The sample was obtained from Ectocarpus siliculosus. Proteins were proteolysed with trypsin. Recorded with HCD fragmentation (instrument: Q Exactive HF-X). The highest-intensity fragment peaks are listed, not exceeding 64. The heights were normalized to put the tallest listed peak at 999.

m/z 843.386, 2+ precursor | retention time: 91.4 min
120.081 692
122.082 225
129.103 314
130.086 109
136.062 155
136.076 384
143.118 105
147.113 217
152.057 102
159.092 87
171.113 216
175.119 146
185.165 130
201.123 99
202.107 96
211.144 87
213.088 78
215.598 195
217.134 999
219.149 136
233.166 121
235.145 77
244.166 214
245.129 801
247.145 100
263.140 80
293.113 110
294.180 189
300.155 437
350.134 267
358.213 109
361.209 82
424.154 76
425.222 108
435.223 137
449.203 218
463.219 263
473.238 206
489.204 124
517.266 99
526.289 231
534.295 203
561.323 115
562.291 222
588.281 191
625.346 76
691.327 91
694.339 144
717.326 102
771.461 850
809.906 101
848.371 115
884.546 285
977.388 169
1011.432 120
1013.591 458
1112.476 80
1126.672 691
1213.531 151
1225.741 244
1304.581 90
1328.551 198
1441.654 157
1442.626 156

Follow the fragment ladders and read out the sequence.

Since the precursor at m/z 843.386 has charge 2+, its neutral mass is 1684.757 Da.

Reading the y ions from the C-terminus, with water plus a proton (19.018) as the start:
y1 147.113: +128.095 = K
y2 294.180: +147.067 = F
y3 425.222: +131.042 = M
y4 588.281: +163.059 = Y
y5 717.326: +129.045 = E
y6 848.371: +131.045 = M
y7 1011.432: +163.061 = Y
y8 1112.476: +101.044 = T
y9 1213.531: +101.055 = T
y10 1328.551: +115.020 = D
y11 1441.654: +113.103 = L/I
Step from the final y ion to the whole peptide (MH+): 244.11 = maybe F + P, or L/I + M; order not shown

Reading from the N-terminal end, the b series starts at a proton (1.007):
b2 245.129: +244.122 = maybe F + P, or L/I + M; order not shown
b3 358.213: +113.084 = L/I
b4 473.238: +115.025 = D

Partial sequence: <244.122>LDTTYMEYMFK. Mass does not tell L from I, so L stands for either.

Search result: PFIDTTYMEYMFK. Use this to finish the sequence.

244.122 Da is PF, whose residues add up to 244.121.
Peptide mass: 1684.752 Da (calculated).

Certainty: very high
Identified fragments: y1 at 147.113, y2 at 294.180, y3 at 425.222, y4 at 588.281, y5 at 717.326, y6 at 848.371, y7 at 1011.432, y8 at 1112.476, y9 at 1213.531, y10 at 1328.551, y11 at 1441.654, b2 at 245.129, b3 at 358.213, b4 at 473.238, y1-H2O at 129.103, y1-NH3 at 130.086, a2 at 217.134, internal-YME at 424.154, imm(F) at 120.081, imm(Y) at 136.076